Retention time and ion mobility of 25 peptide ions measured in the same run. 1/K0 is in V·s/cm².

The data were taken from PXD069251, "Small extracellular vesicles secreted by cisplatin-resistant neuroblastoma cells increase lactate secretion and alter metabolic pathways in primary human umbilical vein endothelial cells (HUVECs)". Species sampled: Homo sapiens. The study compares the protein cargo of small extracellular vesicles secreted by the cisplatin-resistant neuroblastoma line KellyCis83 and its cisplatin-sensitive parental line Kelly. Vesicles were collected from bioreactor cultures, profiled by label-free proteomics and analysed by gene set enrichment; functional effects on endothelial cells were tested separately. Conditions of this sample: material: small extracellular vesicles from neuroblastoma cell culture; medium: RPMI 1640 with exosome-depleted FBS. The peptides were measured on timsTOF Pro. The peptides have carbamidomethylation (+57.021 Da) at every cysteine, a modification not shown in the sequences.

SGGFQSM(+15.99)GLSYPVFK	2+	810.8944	36.8	1.032
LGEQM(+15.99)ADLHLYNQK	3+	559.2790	21.6	0.856
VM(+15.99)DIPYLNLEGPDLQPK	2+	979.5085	44.9	1.133
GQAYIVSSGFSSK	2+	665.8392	24.3	0.945
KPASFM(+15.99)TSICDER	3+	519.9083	16.2	0.773
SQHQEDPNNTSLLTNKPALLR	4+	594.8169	26.2	0.878
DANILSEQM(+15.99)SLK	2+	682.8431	26.7	0.968
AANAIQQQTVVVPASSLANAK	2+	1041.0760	31.0	1.197
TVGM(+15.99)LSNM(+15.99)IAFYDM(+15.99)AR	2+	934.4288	35.1	1.125
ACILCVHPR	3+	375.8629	17.6	0.716
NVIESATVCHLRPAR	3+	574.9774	19.7	0.883
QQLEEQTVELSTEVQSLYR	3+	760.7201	44.5	0.994
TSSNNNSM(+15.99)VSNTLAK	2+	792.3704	11.4	1.018
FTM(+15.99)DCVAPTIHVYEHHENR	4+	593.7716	19.6	0.864
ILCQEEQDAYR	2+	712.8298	17.3	0.977
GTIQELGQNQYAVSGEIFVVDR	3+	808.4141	44.0	1.029
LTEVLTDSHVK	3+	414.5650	17.8	0.758
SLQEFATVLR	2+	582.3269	36.9	0.885
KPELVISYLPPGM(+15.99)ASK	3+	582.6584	31.6	0.780
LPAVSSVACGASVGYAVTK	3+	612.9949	33.5	0.907
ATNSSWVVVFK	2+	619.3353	37.5	0.948
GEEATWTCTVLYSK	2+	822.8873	33.4	1.032
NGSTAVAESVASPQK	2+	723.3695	14.9	0.948
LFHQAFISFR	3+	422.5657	32.9	0.765
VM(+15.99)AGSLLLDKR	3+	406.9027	20.6	0.767